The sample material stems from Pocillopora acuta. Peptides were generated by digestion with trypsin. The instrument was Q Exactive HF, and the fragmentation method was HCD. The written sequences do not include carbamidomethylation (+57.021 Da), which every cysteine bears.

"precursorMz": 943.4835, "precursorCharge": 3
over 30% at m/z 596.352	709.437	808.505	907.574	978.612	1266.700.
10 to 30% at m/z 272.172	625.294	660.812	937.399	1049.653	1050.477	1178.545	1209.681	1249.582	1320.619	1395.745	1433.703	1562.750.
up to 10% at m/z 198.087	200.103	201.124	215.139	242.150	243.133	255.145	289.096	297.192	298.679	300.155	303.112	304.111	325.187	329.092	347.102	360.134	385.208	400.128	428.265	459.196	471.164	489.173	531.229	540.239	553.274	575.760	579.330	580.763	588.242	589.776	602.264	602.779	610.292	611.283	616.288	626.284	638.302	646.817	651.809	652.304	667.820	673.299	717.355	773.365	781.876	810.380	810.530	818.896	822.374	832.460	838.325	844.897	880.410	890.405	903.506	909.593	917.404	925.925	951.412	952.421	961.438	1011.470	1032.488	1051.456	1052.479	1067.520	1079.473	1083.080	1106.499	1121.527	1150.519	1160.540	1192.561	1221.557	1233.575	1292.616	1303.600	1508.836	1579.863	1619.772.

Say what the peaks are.
y2 +PR: 272.172
y4 +GV: 428.265
y6 +PA: 596.352
y6²⁺: 298.679
y7 +I: 709.437
y8 +V: 808.505
y9 +V: 907.574
y10 +A: 978.612
y11 +A: 1049.653
y12 +C: 1209.681
y13 +G: 1266.700
y14 +E: 1395.745
y15 +L: 1508.836
y16 +A: 1579.863
b2 +VT: 201.124
b5 +SHQ: 553.274
b6 +G: 610.292
b8 +PD: 822.374
b9 +D: 937.399
b10 +L: 1050.477
b11 +Q: 1178.545
b11²⁺: 589.776
b12 +A: 1249.582
b12²⁺: 625.294
b13 +A: 1320.619
b13²⁺: 660.812
b14 +L: 1433.703
b14²⁺: 717.355
b15 +E: 1562.750
b15²⁺: 781.876
b16 +G: 1619.772
b16²⁺: 810.380
b17²⁺ +C: 890.405
b18²⁺ +A: 925.925
b19²⁺ +A: 961.438
y2-NH3: 255.145
y6-NH3: 579.330
b11-H2O: 1160.540
b12-H2O²⁺: 616.288
b13-NH3: 1303.600
b13-H2O²⁺: 651.809
b13-NH3²⁺: 652.304
b15-NH3²⁺: 773.365
b18-NH3²⁺: 917.404
a13: 1292.616
QA internal: 200.103
LE-CO internal: 215.139
LQ internal: 242.150
LE internal: 243.133
GCA internal: 289.096
LEG internal: 300.155
CAA internal: 303.112
PAGV internal: 325.187
EGC-H2O internal: 329.092
EGC internal: 347.102
GCAA internal: 360.134
AALE internal: 385.208

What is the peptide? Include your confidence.
VTSHQGPDDLQAALEGCAAVVIPAGVPR
Chance of being right: 0.99

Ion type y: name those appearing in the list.
y2, y4, y6, y7, y8, y9, y10, y11, y12, y13, y14, y15 and y16.

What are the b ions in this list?
b2, b5, b6, b8, b9, b10, b11, b12, b13, b14, b15, b16, b17, b18 and b19.

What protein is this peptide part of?
Malate dehydrogenase (pdam_00012092, A0A3M6UR55, Pocillopora damicornis), residues 79 to 106 (other genes whose proteins hold it: 1).

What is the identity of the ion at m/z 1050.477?
The peak at m/z 1050.477 is the ion b10, which here means the first 10 residues (VTSHQGPDDL), charge 1+.